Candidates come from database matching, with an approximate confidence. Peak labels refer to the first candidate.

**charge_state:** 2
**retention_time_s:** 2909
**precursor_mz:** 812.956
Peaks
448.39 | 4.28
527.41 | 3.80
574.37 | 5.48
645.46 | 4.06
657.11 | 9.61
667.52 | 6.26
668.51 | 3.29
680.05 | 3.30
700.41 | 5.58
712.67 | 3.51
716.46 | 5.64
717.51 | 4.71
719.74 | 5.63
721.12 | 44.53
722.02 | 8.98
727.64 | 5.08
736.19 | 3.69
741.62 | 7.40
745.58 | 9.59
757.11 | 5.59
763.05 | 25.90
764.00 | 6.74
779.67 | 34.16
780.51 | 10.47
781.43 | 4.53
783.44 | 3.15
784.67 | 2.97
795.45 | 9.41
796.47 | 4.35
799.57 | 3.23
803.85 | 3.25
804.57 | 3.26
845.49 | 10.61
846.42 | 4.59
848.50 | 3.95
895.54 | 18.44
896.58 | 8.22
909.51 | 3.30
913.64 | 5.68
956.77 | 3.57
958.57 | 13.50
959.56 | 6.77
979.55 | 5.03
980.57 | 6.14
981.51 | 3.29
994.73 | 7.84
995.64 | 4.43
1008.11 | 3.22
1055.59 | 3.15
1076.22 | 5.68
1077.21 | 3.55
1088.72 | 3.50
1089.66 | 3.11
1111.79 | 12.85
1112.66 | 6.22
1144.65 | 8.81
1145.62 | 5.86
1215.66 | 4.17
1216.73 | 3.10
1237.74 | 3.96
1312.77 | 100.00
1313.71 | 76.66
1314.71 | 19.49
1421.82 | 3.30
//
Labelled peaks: 574.37 = y6, 645.46 = y7 +A, 716.46 = y8 +A, 845.49 = y9 +E, 958.57 = y10 +I, 1144.65 = y11 +W, 1215.66 = y12 +A, 1312.77 = y13 +P, 657.11 = y13^2, 721.12 = y14^2 +K, 667.52 = b6, 780.51 = b7 +I, 909.51 = b8 +E, 980.57 = b9 +A, 1237.74 = b12 +AGE, 1421.82 = b14 +LA, 668.51 = b6 isotope, 781.43 = b7 isotope, 846.42 = y9 isotope, 959.56 = y10 isotope, 981.51 = b9 isotope, 1145.62 = y11 isotope, 1216.73 = y12 isotope, 1313.71 = y13 isotope
Interpretation: ALKPAWIEAAGELAGK
Estimated confidence: 99%
Chemical formula: C75H121N19O21 | Calculated monoisotopic mass: 1623.8984 Da | Bonds covered: 11 of 15 | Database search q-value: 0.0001 | Taxon: Chlamydomonas reinhardtii | Residues the ladder does not order: A1-L2, G11-E12, L13-A14, G15-K16

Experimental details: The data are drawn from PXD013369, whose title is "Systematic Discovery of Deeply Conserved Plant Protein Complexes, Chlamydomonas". Source organism: Chlamydomonas reinhardtii. The protease here was trypsin. The spectra were recorded with CID fragmentation. MS2 resolution: low (0.5 m/z tolerance).